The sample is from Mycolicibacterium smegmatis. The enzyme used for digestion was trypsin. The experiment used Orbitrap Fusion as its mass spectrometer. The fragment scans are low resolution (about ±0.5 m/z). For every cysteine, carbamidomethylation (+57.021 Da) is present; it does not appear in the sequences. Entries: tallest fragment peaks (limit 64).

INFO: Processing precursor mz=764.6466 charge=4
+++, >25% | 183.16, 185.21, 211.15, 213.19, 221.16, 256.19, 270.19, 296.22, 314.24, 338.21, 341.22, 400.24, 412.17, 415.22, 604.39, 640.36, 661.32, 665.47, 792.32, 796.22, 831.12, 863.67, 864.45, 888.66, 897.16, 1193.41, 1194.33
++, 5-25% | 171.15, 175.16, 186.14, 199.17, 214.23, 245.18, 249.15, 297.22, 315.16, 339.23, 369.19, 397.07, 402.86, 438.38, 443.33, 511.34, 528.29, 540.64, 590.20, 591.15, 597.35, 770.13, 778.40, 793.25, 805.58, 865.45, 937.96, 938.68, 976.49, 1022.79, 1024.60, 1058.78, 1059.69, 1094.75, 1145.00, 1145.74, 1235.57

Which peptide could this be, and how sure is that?
VLTFPLPTAAAVVGHAFGAGAMLAMAHDYR
Certainty: confident

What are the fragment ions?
{"175.16": "y1", "185.21": "a2", "213.19": "b2", "296.22": "b3-18", "314.24": "b3", "338.21": "y2", "443.33": "b4-18", "590.20": "y4", "661.32": "y5", "792.32": "y6", "793.25": "y6 isotope", "888.66": "y17^2", "937.96": "y18^2", "976.49": "y8", "1058.78": "y21^2", "1193.41": "y24^2", "1235.57": "y11"}

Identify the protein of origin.
Enoyl-CoA hydratase/isomerase (MSMEI_6380, I7GFX0), residues 85 to 114.